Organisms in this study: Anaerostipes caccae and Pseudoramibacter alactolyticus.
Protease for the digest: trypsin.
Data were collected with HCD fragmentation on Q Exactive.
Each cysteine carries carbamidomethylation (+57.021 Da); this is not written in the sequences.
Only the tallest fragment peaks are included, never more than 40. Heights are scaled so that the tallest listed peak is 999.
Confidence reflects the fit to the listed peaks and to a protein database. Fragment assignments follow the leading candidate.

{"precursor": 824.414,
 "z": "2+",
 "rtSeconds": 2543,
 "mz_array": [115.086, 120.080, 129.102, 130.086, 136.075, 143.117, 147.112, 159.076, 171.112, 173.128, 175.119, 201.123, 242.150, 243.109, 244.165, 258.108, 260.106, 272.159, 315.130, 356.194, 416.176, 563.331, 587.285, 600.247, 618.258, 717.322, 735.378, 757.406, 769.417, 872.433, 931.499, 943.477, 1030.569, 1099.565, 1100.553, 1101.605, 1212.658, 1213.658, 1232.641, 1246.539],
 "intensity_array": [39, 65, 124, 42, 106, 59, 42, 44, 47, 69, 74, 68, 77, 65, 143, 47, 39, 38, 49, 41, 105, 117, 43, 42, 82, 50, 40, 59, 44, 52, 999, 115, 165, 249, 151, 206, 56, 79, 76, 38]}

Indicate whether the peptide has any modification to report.
No modifications to list.

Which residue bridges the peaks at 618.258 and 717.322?
The difference is 99.064, which corresponds to valine (V), residue mass 99.068.

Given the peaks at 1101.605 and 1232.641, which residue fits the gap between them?
The spacing comes out at 131.036. That corresponds to methionine (M), residue mass 131.040.

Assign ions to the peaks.
175.119 y1 +R, 563.331 y5, 735.378 y7 +GD, 931.499 y9 +PV, 1030.569 y10 +V, 1101.605 y11 +A, 1232.641 y12 +M, 159.076 b2 +TG, 416.176 b4 +EQ, 618.258 b6 +MA, 717.322 b7 +V, 600.247 b6-18, 143.117 int AV-28, 171.112 int AV, 258.108 int EQ, 260.106 int QM, 315.130 int GEQ, 587.285 int PVGDAF, 120.080 immonium F

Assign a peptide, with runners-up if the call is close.
TGEQMAVPVGDAFLGR
Conf.: very strong, 99%
Not ruled out: -

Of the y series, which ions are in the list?
y1, y5, y7, y9, y10, y11 and y12.